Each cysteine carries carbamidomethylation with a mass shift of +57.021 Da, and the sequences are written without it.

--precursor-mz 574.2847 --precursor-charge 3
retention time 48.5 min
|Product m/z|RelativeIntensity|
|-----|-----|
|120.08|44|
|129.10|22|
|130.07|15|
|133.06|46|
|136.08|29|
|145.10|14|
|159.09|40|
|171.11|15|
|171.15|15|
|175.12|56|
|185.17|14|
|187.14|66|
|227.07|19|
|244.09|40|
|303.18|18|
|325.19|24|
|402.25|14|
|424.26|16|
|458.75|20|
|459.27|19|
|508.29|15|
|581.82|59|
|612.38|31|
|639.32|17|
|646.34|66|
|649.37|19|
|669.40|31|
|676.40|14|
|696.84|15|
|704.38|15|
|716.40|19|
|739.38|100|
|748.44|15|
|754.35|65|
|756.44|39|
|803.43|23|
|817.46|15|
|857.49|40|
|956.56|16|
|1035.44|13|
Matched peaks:
- imm(F), 120.08
- imm(W), 159.09
- y(1), 175.12
- b(2)-NH3, 227.07
- b(2), 244.09
- y(8)++, 458.75
- y(9)++, 508.29
- y(10)++, 581.82
- y(11)++, 646.34
- y(12)++, 739.38
Proposed sequence: DQWEFVITNEAGRR
P(correct): 99%
Elemental formula: C75H113N23O24
Calculated mass: 1719.8329 Da
Matched intensity: 39%
Bond coverage: 6 of 13
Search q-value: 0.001
Source protein: Oxidoreductase molybdopterin-binding domain-containing protein (FRAAL4914, Q0RG34)
Residues: 46-59
Species: Frankia alni
Stretches of unproven order: D1-Q2, I7-R13

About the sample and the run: Source organism: Frankia alni ACN14a. Experimental condition: strain: ACN14a. The peptides result from digestion with trypsin. Data acquired on Q Exactive.